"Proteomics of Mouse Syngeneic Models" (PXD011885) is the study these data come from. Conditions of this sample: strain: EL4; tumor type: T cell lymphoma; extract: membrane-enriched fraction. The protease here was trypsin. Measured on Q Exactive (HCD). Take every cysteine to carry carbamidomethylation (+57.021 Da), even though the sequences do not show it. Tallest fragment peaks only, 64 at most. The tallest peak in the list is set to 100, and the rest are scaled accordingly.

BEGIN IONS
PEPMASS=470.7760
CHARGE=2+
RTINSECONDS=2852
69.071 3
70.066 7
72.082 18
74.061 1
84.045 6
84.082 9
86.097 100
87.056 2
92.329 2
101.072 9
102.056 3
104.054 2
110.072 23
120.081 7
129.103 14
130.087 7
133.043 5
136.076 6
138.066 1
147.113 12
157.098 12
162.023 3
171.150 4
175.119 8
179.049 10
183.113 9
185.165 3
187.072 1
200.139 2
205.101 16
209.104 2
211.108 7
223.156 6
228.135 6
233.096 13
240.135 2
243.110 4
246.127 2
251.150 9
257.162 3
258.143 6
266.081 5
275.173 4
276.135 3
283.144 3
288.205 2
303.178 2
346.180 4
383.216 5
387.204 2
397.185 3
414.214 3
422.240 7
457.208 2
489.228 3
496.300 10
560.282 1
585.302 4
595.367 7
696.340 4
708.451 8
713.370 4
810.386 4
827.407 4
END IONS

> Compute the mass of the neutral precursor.
Using (m/z − 1.00728) × 2, the mass is 939.537 Da.

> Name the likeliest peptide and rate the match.
TMLVIAHR - 99%

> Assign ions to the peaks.
  86.097 imm(L/I)
  110.072 imm(H)
  72.082 imm(V)
  205.101 a2
  233.096 b2
  496.300 y4
  708.451 y6
  175.119 y1
  595.367 y5
  383.216 y3
  346.180 b3
  104.054 imm(M)
  209.104 internal AH
  74.061 a1